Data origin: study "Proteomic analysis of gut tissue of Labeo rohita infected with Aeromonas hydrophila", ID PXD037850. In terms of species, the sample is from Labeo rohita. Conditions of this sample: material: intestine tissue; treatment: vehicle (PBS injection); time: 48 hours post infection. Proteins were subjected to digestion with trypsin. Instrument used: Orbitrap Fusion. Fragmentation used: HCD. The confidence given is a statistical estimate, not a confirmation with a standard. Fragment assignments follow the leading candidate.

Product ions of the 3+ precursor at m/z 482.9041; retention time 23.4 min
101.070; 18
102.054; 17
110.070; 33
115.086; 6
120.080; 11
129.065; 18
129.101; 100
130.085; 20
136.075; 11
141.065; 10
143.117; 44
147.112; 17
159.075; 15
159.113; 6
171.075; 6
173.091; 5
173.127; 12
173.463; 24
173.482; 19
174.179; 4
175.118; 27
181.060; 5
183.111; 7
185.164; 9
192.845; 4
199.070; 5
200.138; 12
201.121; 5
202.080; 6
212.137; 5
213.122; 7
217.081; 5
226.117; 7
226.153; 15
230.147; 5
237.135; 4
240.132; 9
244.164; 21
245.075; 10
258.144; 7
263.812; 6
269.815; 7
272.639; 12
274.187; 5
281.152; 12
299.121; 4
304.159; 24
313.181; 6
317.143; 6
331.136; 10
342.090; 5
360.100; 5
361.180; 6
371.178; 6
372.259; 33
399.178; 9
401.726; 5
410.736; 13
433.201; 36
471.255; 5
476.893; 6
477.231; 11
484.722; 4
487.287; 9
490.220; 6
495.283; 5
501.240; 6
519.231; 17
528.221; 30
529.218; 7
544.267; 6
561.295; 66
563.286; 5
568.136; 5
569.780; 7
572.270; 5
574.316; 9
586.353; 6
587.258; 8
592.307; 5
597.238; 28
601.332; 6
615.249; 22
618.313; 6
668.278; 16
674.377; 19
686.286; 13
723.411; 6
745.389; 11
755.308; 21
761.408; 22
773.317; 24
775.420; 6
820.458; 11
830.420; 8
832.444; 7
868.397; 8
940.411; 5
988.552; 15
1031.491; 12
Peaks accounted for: 561.295 = y4; 433.201 = y3; 110.070 = immonium H; 528.221 = b4; 597.238 = b5-H2O; 175.118 = y1; 773.317 = b7; 304.159 = y2; 615.249 = b5; 761.408 = y6; 755.308 = b7-H2O; 674.377 = y5; 102.054 = immonium E; 668.278 = b6-H2O; 686.286 = b6; 281.152 = y4++; 1031.491 = y9-NH3; 272.639 = y4-NH3++; 477.231 = precursor-NH3+++; 120.080 = immonium F; 399.178 = b3; 868.397 = b8-H2O; 832.444 = y7; 476.893 = precursor-H2O+++; 544.267 = y4-NH3; 371.178 = a3; 572.270 = b10++; 299.121 = b5-H2O++
Candidate sequences:
* H(cam)GFESASIKEER: speculative
* (cam)-HGFESASIKEER: speculative
These differ only in where the modification sits.
Observed mass: 1445.690 Da